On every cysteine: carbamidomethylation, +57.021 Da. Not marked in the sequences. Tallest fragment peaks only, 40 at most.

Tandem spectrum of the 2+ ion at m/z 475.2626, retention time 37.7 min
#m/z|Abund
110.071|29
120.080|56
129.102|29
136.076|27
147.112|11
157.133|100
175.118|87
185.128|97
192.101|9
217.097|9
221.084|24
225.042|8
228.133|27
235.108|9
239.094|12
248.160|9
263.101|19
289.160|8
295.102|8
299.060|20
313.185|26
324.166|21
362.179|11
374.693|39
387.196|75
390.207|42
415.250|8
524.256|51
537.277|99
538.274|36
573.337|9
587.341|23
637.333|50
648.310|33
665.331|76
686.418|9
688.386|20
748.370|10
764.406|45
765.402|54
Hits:
1) LAVQFTNR selected as M+1, probability 0.90
Modified residues: none; Calculated mass: 947.5189 Da; Bond coverage: 6 of 7; Protein: FAST kinase domain-containing protein 5, mitochondrial (FASTKD5, Q7L8L6); Location: 697-704; Species: Homo sapiens; Measured neutral mass: 948.511 Da (M+1 peak)
Assigned peaks:
120.080  imm. F
157.133  a2
175.118  y1
185.128  b2
228.133  int VQ
289.160  y2
324.166  y5-H2O++
390.207  y3
537.277  y4
648.310  y5-NH3
665.331  y5
764.406  y6

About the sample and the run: Sample origin: Homo sapiens. Proteins were digested with trypsin. For these spectra the fragmentation method was HCD.